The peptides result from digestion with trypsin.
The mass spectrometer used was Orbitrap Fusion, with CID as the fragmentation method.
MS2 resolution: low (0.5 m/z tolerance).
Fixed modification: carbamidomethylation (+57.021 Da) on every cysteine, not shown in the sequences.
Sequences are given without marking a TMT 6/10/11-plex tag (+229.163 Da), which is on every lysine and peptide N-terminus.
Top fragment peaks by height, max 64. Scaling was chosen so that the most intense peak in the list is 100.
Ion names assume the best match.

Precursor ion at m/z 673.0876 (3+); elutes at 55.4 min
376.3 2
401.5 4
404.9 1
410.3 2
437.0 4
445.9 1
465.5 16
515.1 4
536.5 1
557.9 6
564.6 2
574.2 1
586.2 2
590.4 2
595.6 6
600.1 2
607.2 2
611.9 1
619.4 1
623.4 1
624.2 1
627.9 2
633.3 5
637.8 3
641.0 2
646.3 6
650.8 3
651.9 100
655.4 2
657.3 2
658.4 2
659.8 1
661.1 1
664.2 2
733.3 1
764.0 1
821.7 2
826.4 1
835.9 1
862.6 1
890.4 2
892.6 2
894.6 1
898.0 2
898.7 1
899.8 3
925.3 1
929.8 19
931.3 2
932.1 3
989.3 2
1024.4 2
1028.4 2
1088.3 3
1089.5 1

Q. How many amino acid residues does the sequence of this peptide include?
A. 12 residues in total.

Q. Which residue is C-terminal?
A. K, that is, lysine.

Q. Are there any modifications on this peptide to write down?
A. Yes, list oxidation on M2.

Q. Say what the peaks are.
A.
y4 2+ 465.5
y7 2+ 600.1
b6 890.4
y4 929.8
b7 989.3
b8 1088.3
b8 13C 1089.5

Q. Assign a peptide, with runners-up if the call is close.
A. NM(ox)VQTAVVPVKK
How sure: 0.99

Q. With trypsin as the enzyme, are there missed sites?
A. The chain stayed uncut after K11, which makes 1.

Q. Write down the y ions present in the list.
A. y4 and y7.

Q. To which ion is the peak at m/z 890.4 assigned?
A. It is b6 at m/z 890.4: the first 6 residues (NMVQTA), charge 1+.

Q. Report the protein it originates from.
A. Nuclear inhibitor of protein phosphatase 1 (PPP1R8, Q12972), residues 224 to 235.